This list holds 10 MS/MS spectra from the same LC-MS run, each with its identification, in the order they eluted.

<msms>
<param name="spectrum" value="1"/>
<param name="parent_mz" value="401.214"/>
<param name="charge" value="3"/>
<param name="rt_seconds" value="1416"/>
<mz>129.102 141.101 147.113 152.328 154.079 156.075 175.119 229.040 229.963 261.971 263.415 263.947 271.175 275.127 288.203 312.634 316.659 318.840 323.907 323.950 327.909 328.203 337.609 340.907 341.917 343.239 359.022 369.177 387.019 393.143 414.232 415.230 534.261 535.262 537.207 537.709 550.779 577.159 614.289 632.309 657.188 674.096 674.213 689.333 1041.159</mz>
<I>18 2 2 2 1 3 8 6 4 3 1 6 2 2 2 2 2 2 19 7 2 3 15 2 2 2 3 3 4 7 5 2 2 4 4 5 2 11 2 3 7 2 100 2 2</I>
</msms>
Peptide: KEGVVGPELHH
Estimated confidence: fairly high
PTMs: none | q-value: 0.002
Ion assignments: b4 at 414.232 | y4 at 535.262 | y1 at 156.075 | y5 at 632.309 | y5^2 at 316.659 | y6 at 689.333

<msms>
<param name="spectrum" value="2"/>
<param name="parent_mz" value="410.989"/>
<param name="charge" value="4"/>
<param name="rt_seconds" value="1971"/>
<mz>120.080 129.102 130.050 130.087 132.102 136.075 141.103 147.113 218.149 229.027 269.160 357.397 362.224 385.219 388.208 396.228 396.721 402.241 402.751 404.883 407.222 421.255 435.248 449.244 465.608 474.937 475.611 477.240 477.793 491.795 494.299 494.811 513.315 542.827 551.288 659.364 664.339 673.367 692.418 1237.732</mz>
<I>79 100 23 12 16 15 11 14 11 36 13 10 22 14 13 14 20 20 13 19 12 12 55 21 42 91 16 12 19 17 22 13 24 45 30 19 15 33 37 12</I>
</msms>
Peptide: KRRVAEELALEQAK
Estimated confidence: fairly high
PTMs: none | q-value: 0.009
Ion assignments: y1-18 at 129.102 | b7^2 at 435.248 | y10^2 at 551.288 | y6 at 659.364 | b8^2 at 491.795 | y1 at 147.113 | y1-17 at 130.087 | y2 at 218.149

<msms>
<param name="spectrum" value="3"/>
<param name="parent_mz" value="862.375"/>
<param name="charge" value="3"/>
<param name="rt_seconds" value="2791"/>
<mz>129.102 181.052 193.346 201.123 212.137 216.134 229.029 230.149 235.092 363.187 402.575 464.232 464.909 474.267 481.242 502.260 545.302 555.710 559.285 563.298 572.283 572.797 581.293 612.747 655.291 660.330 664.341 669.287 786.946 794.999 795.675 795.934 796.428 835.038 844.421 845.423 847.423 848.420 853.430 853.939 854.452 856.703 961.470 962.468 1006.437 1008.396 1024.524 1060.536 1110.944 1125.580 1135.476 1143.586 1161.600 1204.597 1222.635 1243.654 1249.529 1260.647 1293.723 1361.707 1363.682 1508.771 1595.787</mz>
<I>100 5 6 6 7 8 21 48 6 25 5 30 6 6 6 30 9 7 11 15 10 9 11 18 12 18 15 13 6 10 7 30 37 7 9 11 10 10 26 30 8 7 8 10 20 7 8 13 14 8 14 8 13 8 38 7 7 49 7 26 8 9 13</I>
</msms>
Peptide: KVHTEC[+57.0215]C[+57.0215]HGDLLEC[+57.0215]ADDRADLA
Estimated confidence: fairly high
PTMs: carbamidomethylation on C6, carbamidomethylation on C7 and carbamidomethylation on C14 | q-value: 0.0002
Ion assignments: y9 at 1006.437 | b10^2 at 612.747 | y6 at 660.330 | y10 at 1135.476 | y19^2 at 1110.944 | b11^2 at 669.287 | y5 at 545.302 | precursor-17^3 at 856.703
Probable second peptide in the scan: KSTGGAPTFNVTVTKTD (2+), giving b2 at 216.134 | y2 at 235.092 | y3 at 363.187 | y4 at 464.232 | b6 at 502.260 | y5 at 563.298 | b10 at 961.470 | y9 at 1024.524 | b11 at 1060.536 | y10 at 1125.580 | y11 at 1222.635 | b14 at 1361.707 | y16 at 1595.787

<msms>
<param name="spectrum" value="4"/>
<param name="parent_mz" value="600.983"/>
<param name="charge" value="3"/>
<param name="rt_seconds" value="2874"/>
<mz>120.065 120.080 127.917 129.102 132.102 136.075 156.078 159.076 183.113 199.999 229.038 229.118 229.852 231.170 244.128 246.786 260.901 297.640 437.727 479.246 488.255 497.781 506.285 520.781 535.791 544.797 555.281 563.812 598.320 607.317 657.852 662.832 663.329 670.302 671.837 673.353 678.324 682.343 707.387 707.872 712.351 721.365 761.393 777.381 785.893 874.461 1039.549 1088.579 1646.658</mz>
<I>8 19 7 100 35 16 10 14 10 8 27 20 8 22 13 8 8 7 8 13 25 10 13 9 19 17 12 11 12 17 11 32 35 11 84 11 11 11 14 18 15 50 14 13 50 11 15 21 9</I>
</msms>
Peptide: KRQAQSPSGVSSEVEVL
Estimated confidence: fairly high
PTMs: none | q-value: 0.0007
Ion assignments: b13^2 at 671.837 | b15^2 at 785.893 | b14^2 at 721.365 | y1 at 132.102 | b13-17^2 at 663.329 | b13-18^2 at 662.832 | y2 at 231.170 | int. EV at 229.118 | b12^2 at 607.317 | int. SGV at 244.128 | b15-17^2 at 777.381

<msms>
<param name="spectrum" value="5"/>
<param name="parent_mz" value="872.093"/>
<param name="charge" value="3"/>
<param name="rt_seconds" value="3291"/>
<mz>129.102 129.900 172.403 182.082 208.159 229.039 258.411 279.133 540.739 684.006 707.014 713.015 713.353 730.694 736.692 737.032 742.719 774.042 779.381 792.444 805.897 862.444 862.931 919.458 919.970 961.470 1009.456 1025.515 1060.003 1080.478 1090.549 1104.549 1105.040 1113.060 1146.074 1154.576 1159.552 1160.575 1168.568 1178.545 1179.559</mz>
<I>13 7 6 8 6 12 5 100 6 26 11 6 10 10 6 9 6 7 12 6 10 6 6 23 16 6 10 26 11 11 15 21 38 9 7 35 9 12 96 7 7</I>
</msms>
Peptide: KPNAAIRDC[+57.0215]DRAIEINPDSAQPY
Estimated confidence: fairly high
PTMs: carbamidomethylation on C9 | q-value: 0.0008
Ion assignments: y2 at 279.133 | b21^2 at 1168.568 | b18^2 at 1025.515 | b16^2 at 919.458 | b20^2 at 1104.549 | b19-18^2 at 1060.003 | b14^2 at 805.897 | b21-18^2 at 1159.552 | y1 at 182.082 | b15^2 at 862.444

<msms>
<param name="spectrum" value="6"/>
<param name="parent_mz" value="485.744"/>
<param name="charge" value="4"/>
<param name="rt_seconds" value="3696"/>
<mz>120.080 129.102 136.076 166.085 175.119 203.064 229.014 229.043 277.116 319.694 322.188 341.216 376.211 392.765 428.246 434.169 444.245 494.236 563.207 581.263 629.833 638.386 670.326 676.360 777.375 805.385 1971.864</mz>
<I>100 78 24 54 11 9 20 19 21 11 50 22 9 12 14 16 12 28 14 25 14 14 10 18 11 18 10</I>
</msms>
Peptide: KTDLEKDIISDTSGDFR
Estimated confidence: fairly high
PTMs: none | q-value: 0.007
Ion assignments: immonium F at 120.080 | y2 at 322.188 | y4 at 494.236 | y5 at 581.263 | b11^2 at 629.833 | y1 at 175.119

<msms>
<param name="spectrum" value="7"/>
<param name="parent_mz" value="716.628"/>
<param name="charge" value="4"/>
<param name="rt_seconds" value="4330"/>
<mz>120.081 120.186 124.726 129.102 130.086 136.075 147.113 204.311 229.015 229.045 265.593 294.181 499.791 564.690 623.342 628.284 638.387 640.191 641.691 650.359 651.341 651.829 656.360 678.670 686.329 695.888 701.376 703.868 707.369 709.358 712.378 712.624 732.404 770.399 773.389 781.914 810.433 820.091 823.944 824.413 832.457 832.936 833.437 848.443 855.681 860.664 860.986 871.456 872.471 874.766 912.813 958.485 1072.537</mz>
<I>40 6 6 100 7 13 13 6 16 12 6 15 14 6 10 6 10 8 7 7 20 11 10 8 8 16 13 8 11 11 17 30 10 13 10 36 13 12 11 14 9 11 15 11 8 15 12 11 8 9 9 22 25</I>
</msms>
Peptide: KLGHASDRIIALDGDTKNSTFSEIFK
Estimated confidence: high
PTMs: none | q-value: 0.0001
Ion assignments: y1-18 at 129.102 | immonium F at 120.081 | b15^2 at 781.914 | precursor-17^4+i at 712.624 | y9 at 1072.537 | y8 at 958.485 | y11^2 at 651.341 | precursor-17^4 at 712.378 | b13^2 at 695.888 | y2 at 294.181 | y6 at 770.399 | y1 at 147.113 | b16-17^2 at 823.944 | y7 at 871.456 | b7 at 709.358 | b8-17 at 848.443 | y5 at 623.342 | b12^2 at 638.387 | y24^3 at 874.766 | b16^2 at 832.457 | y1-17 at 130.086

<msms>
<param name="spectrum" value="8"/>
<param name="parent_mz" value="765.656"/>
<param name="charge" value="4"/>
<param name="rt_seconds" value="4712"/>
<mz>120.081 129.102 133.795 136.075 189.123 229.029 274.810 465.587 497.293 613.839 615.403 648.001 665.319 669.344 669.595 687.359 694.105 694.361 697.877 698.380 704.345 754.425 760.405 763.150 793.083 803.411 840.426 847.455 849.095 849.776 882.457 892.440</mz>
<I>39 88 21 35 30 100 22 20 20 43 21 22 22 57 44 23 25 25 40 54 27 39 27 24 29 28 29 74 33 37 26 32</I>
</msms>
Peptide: KC[+57.0215]VILRNIDNPALADIYTEHAHQVVVA
Estimated confidence: fairly high
PTMs: carbamidomethylation on C2 | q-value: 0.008
Ion assignments: b15^2 at 847.455 | b12^2+i at 698.380 | b10^2 at 613.839 | b12^2 at 697.877 | b13^2 at 754.425 | immonium Y at 136.075 | b22^3 at 849.095 | y2 at 189.123 | b21^3 at 803.411 | b12^3 at 465.587

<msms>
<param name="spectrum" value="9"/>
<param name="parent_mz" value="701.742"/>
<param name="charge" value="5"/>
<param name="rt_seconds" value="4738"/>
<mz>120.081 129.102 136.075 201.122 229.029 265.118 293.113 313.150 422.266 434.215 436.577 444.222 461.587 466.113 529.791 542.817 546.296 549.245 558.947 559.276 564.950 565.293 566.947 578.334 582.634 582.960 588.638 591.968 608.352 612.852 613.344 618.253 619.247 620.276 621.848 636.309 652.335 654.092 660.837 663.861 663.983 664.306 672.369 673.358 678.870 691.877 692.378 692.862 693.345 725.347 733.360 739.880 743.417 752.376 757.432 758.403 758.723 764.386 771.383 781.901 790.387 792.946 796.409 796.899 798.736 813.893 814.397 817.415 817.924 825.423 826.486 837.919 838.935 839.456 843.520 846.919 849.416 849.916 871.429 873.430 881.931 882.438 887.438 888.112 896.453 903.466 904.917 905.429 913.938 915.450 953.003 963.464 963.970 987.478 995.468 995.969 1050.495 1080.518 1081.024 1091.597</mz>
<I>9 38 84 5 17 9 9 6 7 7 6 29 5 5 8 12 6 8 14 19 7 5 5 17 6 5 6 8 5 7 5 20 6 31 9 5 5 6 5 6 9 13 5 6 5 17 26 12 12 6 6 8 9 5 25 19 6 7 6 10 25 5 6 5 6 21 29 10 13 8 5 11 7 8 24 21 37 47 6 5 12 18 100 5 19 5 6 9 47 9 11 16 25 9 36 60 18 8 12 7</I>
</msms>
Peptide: KC[+57.0215]DVDIRKDLYANTVLSGGTTM[+15.9949]YPGIADRMQ
Estimated confidence: fairly high
PTMs: carbamidomethylation on C2 and oxidation on M22 | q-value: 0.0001
Ion assignments: b7 at 887.438 | immonium Y at 136.075 | y5 at 620.276 | b7^2 at 444.222 | y7 at 790.387 | b14^2 at 846.919 | b5 at 618.253 | b15^2 at 896.453 | y9 at 1050.495 | b14-18^2 at 837.919 | b16^2 at 953.003 | y4 at 549.245 | b14^3 at 564.950 | y3 at 434.215 | y6 at 733.360 | b13^2 at 796.409 | b23^3 at 873.430

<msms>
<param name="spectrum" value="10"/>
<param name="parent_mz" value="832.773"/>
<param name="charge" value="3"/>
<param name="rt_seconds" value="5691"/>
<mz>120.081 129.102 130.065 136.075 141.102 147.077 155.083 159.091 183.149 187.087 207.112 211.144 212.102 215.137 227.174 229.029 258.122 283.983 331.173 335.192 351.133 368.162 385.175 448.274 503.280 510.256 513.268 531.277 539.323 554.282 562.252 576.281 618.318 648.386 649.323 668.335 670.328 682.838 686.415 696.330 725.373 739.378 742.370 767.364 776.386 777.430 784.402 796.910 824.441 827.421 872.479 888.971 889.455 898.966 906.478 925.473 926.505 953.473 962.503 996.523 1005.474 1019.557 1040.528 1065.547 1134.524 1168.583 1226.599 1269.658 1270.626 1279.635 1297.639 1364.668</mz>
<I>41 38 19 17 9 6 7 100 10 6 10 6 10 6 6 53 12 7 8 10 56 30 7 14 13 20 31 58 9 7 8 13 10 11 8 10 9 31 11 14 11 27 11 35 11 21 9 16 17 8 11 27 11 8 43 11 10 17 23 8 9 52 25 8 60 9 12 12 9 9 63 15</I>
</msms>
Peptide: KKTSQIGESFEEILEETVISTK
Estimated confidence: high
PTMs: none | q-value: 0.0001
Ion assignments: y9 at 1019.557 | y8 at 906.478 | immonium F at 120.081 | b2^2 at 129.102 | b12^2 at 682.838 | b13^2 at 739.378 | y17^2 at 962.503 | y7 at 777.430 | y17-18^2 at 953.473 | b12 at 1364.668 | y4 at 448.274 | y8-17 at 889.455 | y6 at 648.386 | b6 at 686.415 | b8 at 872.479 | b11^2 at 618.318 | y3 at 335.192
Probable second peptide in the scan: KSESVPPVTDWAWY (2+), giving y2 at 368.162 | b5 at 531.277 | b10 at 1040.528 | y9 at 1134.524 | b11 at 1226.599 | b12 at 1297.639

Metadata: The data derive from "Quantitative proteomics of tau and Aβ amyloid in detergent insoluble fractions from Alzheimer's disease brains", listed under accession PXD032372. Source organism: Homo sapiens. Sample conditions: material: frontal cortex; clinical group: Alzheimer's disease. Proteins were cut into peptides with Lys-N. Acquisition: HCD on Orbitrap Eclipse.